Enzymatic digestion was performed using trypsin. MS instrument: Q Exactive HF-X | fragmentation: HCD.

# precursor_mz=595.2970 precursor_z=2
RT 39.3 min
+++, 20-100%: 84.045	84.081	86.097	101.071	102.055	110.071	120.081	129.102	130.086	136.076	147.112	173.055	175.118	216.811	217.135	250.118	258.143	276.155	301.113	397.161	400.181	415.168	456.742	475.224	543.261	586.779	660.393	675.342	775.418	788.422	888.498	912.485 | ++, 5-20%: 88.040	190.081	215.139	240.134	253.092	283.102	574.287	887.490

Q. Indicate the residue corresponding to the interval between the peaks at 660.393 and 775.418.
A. Observed 115.025, residue mass 115.027, matched to asparagine (N) with deamidation.

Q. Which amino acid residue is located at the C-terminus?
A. Lysine, symbol K.

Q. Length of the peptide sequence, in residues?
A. The peptide has 10 residues.

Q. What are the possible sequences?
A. {"NYHN[+0.9840]GLTLEK": "98%"}

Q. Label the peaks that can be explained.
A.
147.11  y1 +K
276.16  y2 +E
660.39  y6
775.42  y7 +N[+0.9840]
456.74  y8²⁺ +H
415.17  b3 +NYH
129.10  y1-H2O
130.09  y1-NH3
258.14  y2-H2O
397.16  b3-H2O
250.12  a2
586.78  parent-NH3²⁺
173.06  int N[+0.9840]G
215.14  int LT
253.09  int HN[+0.9840]
84.05  imm(E-H2O)
84.08  imm(K-NH3)
86.10  imm(L/I)
102.06  imm(E)
110.07  imm(H)
136.08  imm(Y)

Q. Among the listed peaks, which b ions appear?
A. b3.

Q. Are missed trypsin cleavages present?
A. There are none.